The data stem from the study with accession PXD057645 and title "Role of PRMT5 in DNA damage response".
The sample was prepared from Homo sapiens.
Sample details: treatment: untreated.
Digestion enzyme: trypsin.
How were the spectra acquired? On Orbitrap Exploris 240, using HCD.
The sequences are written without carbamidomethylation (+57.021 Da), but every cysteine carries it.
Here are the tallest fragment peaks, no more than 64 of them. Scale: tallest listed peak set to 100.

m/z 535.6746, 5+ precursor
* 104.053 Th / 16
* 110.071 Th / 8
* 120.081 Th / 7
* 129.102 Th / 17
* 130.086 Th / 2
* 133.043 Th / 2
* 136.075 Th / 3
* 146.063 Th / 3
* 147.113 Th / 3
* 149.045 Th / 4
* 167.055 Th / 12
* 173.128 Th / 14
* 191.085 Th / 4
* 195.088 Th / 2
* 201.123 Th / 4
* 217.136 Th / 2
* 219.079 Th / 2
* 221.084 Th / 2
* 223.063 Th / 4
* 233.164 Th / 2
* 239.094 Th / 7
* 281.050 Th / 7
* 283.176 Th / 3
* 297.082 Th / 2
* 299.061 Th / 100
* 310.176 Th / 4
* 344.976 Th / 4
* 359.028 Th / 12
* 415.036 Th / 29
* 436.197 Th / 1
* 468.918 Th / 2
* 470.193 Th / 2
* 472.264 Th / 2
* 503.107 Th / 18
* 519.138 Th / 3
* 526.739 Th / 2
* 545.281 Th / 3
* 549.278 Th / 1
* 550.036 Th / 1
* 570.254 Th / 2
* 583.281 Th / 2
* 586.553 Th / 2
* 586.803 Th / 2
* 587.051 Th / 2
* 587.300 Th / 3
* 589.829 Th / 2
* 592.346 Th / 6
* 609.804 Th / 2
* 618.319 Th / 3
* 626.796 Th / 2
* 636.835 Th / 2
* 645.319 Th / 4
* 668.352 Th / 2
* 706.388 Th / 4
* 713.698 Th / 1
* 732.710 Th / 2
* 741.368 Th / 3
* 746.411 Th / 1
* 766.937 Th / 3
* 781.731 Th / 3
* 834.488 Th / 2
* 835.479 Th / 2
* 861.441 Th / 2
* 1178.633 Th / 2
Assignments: immonium M (104.053), immonium H (110.071), immonium F (120.081), y1-H2O (129.102), y1-NH3 (130.086), immonium C(cam) (133.043), immonium Y (136.075), y1 (147.113), a2 (191.085), b2 (219.079), int PGK (283.176), y2 (310.176), y5 (592.346), y6 (706.388), y20^3 (713.698), y21^3 (732.710), y14^2 (766.937), y22^3 (781.731), y7 (834.488), y10 (1178.633)
Interpretation: MSIFGHSMGGHGALICALKNPGKYK
Conf.: very strong
Also possible: none in contention
Modified residues: only the fixed ones
Molecular formula: C118H188N34O31S3
Intensity explained: 25%
Backbone bonds with an ion: 11 of 24
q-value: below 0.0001
Protein match: S-formylglutathione hydrolase (ESD, P10768)
Protein positions: 143-167
Organism: Homo sapiens
Observed mass: 2673.337 Da